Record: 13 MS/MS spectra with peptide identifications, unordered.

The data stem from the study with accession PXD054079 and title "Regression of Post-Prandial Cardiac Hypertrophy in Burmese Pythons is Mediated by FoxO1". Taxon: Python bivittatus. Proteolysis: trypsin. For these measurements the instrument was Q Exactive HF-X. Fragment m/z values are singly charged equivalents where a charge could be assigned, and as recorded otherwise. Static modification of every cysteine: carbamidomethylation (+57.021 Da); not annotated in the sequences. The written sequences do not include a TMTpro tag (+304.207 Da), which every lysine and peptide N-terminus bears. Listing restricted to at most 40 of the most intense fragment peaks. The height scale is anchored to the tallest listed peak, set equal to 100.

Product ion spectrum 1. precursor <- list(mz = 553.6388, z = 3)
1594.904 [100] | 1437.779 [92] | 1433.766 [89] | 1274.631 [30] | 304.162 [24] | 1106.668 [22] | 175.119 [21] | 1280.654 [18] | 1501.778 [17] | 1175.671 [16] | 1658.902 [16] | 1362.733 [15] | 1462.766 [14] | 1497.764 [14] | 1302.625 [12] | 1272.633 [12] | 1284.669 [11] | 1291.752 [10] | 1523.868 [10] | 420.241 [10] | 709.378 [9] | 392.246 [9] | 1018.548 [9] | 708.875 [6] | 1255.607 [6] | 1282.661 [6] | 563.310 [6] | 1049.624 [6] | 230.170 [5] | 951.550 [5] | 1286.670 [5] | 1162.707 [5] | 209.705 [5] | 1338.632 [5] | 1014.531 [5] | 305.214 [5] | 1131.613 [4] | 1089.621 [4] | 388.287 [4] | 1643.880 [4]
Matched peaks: y2 (304.162), y1 (175.119), y7-64 (1175.671), p (1658.902), b6-64 (1291.752), b1 (420.241), a1 (392.246), b4-64 (1049.624), b5-64 (1162.707), cleaved tag (305.214)
Leading candidate: DM(+15.99)NKLEER
Reliability: 90%

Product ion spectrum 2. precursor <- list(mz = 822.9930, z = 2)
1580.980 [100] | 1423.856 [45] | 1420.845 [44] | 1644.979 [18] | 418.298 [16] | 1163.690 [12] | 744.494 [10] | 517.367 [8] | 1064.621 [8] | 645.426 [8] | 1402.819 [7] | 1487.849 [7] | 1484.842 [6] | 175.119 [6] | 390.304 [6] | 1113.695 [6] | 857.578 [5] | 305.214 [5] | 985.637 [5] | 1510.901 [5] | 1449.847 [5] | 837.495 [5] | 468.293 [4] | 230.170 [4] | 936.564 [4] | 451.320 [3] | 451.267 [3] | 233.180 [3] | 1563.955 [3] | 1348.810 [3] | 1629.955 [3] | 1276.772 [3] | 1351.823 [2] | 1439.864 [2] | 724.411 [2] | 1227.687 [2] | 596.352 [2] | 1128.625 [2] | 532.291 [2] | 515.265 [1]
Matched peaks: p (1644.979), b1 (418.298), y10-64 (1163.690), b4 (744.494), b2 (517.367), y9-64 (1064.621), b3 (645.426), y1 (175.119), a1 (390.304), b7 (1113.695), b5 (857.578), cleaved tag (305.214), b6 (985.637), y7-64 (837.495), y4-64 (468.293), y8-64 (936.564), y6-64 (724.411), y10 (1227.687), y5-64 (596.352), y9 (1128.625), y4 (532.291), y4-17 (515.265)
Leading candidate: LVQVLQQPLM(+15.99)R
Reliability: 99%

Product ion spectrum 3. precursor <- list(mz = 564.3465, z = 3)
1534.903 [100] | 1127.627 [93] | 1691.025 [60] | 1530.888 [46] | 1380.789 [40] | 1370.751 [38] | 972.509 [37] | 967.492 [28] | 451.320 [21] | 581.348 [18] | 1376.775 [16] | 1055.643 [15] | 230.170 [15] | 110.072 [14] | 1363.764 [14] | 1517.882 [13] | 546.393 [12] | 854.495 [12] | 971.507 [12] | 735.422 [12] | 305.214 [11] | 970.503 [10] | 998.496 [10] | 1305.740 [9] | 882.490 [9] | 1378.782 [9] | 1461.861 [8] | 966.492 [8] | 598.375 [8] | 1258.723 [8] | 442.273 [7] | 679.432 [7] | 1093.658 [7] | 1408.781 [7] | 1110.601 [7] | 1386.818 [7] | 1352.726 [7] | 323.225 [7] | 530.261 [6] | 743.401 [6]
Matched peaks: b7 (1127.627), p (1691.025), y1 (451.320), b2-17 (581.348), imm. H (110.072), y2-18 (546.393), b4-17 (735.422), cleaved tag (305.214), b5-17 (882.490), b2 (598.375), b1 (442.273), y3 (679.432), y7 (1093.658), b7-17 (1110.601), internal PGFLD (530.261)
Leading candidate: HRPGFLDLK
Reliability: 99%

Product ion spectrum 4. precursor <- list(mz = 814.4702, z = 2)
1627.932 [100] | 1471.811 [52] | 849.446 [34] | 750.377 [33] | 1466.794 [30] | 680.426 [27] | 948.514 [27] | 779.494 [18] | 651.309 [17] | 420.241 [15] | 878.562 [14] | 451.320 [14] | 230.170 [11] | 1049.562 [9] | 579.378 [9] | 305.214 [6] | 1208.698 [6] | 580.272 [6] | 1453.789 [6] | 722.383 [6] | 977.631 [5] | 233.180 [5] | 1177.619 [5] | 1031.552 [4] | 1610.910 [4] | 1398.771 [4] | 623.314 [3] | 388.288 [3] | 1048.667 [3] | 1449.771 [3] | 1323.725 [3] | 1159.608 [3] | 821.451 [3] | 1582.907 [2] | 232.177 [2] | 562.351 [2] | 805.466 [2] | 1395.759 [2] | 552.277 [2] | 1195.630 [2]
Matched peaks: p (1627.932), b5 (849.446), b4 (750.377), y3 (680.426), b6 (948.514), y4 (779.494), b3 (651.309), b1 (420.241), y5 (878.562), y1 (451.320), b7 (1049.562), y2 (579.378), cleaved tag (305.214), y8 (1208.698), b2 (580.272), a4 (722.383), y6 (977.631), b8 (1177.619), b7-18 (1031.552), a3 (623.314), y7 (1048.667), b8-18 (1159.608), a5 (821.451), y2-17 (562.351), p-18^2 (805.466), a2 (552.277)
Leading candidate: DCAVVVTQK
Reliability: 99%

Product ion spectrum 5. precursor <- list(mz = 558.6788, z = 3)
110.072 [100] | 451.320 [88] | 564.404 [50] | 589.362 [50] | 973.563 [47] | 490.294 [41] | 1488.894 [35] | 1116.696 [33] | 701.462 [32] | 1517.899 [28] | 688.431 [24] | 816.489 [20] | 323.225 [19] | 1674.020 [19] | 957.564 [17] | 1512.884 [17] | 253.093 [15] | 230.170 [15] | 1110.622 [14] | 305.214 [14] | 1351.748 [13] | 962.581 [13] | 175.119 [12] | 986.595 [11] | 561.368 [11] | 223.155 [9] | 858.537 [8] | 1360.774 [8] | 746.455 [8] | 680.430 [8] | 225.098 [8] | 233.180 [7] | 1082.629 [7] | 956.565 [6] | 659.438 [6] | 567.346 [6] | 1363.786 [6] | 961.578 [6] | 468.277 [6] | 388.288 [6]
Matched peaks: imm. H (110.072), y1 (451.320), y2 (564.404), b3 (589.362), b7 (973.563), b2 (490.294), y3 (701.462), b4 (688.431), y4 (816.489), p (1674.020), internal DH (253.093), b8 (1110.622), cleaved tag (305.214), y6 (986.595), a3 (561.368), b6 (858.537), internal DH-28 (225.098), a8 (1082.629)
Leading candidate: GQVVGIDHIK
Reliability: 99%

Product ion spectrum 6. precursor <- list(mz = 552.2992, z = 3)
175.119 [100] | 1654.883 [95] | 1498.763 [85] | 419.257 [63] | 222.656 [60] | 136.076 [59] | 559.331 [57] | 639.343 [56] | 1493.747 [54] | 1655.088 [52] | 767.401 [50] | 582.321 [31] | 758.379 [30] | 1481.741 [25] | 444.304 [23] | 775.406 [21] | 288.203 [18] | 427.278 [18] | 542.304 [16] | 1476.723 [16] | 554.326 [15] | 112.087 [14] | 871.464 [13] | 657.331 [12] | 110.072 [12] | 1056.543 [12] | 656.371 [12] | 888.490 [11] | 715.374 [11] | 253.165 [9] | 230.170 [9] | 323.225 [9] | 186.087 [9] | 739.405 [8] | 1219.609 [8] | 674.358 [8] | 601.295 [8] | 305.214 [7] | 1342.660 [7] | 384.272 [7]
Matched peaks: y1 (175.119), p (1654.883), b1 (419.257), y3^2 (222.656), imm. Y (136.076), y4 (559.331), b3 (639.343), b4 (767.401), b2 (582.321), y6-17 (758.379), y3 (444.304), y6 (775.406), y3-17 (427.278), y4-17 (542.304), a2 (554.326), imm. R-17 (112.087), y7-17 (871.464), y5-17 (657.331), y9-17 (1056.543), y7 (888.490), internal GQ (186.087), a4 (739.405), y10-17 (1219.609), y5 (674.358), cleaved tag (305.214)
Leading candidate: NYGQITDDLRR
Reliability: 99%

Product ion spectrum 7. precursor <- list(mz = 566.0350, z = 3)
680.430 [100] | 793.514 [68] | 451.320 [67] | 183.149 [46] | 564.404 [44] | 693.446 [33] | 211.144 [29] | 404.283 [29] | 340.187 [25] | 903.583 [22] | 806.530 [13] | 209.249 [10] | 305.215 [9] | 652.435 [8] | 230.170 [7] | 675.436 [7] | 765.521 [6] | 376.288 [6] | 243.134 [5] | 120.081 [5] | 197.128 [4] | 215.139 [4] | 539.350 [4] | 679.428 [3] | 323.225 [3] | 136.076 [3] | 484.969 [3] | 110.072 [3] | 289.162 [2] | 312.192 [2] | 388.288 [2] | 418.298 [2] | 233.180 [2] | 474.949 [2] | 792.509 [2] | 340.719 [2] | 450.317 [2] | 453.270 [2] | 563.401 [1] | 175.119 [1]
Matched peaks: b3 (680.430), b4 (793.514), y1 (451.320), internal LP-28 (183.149), y2 (564.404), y3 (693.446), internal LP (211.144), b1 (404.283), internal PLE (340.187), y5 (903.583), y4 (806.530), cleaved tag (305.215), a3 (652.435), y3-18 (675.436), a4 (765.521), a1 (376.288), internal LE (243.134), internal LE-28 (215.139), a2 (539.350), imm. Y (136.076), internal LPLE (453.270)
Leading candidate: VYLLPLEIK
Reliability: 99%

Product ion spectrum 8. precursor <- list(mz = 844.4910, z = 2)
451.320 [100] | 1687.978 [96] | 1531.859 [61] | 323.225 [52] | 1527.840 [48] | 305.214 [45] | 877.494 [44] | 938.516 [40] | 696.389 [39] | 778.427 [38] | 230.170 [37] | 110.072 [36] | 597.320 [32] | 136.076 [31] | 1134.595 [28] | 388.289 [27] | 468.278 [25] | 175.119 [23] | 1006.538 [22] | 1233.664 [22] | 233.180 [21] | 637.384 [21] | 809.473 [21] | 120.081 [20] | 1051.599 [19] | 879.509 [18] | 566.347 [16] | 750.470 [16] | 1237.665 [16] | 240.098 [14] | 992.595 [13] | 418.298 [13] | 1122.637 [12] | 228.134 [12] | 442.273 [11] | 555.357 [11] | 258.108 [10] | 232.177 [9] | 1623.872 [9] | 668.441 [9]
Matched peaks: y1 (451.320), p (1687.978), cleaved tag (305.214), b5 (938.516), b3 (696.389), b2 (597.320), imm. Y (136.076), b1 (468.278), y3 (637.384), b4 (809.473), b6 (1051.599), y5 (879.509), y2 (566.347), y4 (750.470), b8 (1237.665), y6 (992.595), b7 (1122.637)
Leading candidate: YEVIELADK
Reliability: 99%

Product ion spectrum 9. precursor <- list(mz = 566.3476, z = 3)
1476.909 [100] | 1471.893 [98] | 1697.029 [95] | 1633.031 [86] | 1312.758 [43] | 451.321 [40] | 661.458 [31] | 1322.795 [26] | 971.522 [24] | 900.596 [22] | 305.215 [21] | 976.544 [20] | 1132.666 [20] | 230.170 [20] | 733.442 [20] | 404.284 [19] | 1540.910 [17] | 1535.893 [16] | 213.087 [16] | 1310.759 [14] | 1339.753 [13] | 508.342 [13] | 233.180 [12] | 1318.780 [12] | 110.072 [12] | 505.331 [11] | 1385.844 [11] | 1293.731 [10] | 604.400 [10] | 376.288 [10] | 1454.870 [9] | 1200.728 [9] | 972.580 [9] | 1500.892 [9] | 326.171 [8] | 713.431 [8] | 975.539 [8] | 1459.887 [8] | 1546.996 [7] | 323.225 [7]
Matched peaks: p (1697.029), y1 (451.321), y3 (661.458), y5-64 (900.596), cleaved tag (305.215), b4 (733.442), b1 (404.284), b2 (505.331), b3 (604.400), a1 (376.288), b6-64 (972.580)
Leading candidate: VTVEM(+15.99)RPIK
Reliability: 99%

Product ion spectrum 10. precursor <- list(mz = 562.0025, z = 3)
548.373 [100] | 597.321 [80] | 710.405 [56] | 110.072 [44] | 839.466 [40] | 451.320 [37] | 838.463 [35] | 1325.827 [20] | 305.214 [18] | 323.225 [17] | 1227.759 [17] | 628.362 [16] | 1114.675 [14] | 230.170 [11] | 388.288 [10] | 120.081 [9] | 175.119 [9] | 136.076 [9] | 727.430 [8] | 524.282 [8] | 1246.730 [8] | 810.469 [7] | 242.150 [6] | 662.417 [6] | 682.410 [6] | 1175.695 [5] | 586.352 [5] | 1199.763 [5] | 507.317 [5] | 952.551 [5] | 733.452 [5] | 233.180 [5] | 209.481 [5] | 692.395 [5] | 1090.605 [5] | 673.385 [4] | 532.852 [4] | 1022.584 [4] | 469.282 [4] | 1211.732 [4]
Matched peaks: y2 (548.373), b2 (597.321), b3 (710.405), y1 (451.320), b4 (838.463), cleaved tag (305.214), imm. Y (136.076), a4 (810.469), internal LQ (242.150), y3 (662.417), a3 (682.410), y4 (733.452), b3-18 (692.395), b6 (1022.584)
Leading candidate: YELQLANPK
Reliability: 99%

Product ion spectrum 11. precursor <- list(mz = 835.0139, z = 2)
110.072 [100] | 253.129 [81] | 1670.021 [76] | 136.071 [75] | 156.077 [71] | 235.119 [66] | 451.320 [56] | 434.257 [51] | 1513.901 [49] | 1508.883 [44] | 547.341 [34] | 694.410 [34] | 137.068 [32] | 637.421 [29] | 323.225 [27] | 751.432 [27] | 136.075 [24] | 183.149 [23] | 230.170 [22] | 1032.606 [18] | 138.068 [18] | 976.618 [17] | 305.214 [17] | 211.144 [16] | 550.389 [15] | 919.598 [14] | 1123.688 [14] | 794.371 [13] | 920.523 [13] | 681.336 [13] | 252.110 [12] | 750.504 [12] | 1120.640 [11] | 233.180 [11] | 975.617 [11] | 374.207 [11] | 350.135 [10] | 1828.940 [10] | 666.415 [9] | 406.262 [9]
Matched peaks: y1 (451.320), b1 (434.257), b2 (547.341), b3 (694.410), y3 (637.421), b4 (751.432), b7 (1032.606), cleaved tag (305.214), y2 (550.389), y4 (750.504), y7 (975.617), a3 (666.415), a1 (406.262)
Leading candidate: ELFGPALSVK
Reliability: 99%

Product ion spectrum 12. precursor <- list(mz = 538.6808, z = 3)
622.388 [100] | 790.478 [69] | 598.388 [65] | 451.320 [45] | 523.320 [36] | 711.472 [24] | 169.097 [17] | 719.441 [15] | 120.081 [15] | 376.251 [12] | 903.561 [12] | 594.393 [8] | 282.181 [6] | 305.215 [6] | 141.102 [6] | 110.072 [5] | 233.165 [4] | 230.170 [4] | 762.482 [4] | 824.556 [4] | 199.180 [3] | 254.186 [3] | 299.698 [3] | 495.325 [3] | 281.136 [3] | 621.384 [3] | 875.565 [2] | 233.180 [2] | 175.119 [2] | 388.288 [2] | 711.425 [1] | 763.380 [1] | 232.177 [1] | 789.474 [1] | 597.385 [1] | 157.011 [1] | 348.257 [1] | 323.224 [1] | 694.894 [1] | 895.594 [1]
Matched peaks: b3 (622.388), b5 (790.478), y2 (598.388), y1 (451.320), b2 (523.320), y3 (711.472), internal PA (169.097), b4 (719.441), imm. F (120.081), b1 (376.251), b6 (903.561), a3 (594.393), internal PAI (282.181), cleaved tag (305.215), internal PA-28 (141.102), a5 (762.482), y4 (824.556), y2^2 (299.698), a2 (495.325), a6 (875.565), a1 (348.257), y5 (895.594)
Leading candidate: AFVPAILFK
Reliability: 99%

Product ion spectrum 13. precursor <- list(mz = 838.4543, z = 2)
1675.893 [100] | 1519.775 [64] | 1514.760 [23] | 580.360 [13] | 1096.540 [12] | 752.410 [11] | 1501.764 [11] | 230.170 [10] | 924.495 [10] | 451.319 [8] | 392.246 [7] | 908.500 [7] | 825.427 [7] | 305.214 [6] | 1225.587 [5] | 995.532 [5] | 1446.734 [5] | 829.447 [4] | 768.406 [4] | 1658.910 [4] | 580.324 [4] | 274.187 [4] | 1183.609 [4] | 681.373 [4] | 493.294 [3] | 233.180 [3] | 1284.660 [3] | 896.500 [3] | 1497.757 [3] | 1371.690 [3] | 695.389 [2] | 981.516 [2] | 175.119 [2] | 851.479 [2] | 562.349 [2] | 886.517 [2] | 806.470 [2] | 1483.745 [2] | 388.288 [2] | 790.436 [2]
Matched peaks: p (1675.893), y2 (580.360), b9 (1096.540), y4 (752.410), b7 (924.495), y1 (451.319), b1 (392.246), y6 (908.500), b6 (825.427), cleaved tag (305.214), b10 (1225.587), y7 (995.532), p-18^2 (829.447), b5 (768.406), b3 (580.324), y9 (1183.609), b4 (681.373), b2 (493.294), y10 (1284.660), a7 (896.500), y3 (695.389), b8 (981.516), y5 (851.479), y2-18 (562.349)
Leading candidate: STSTSGVGDEK
Reliability: 99%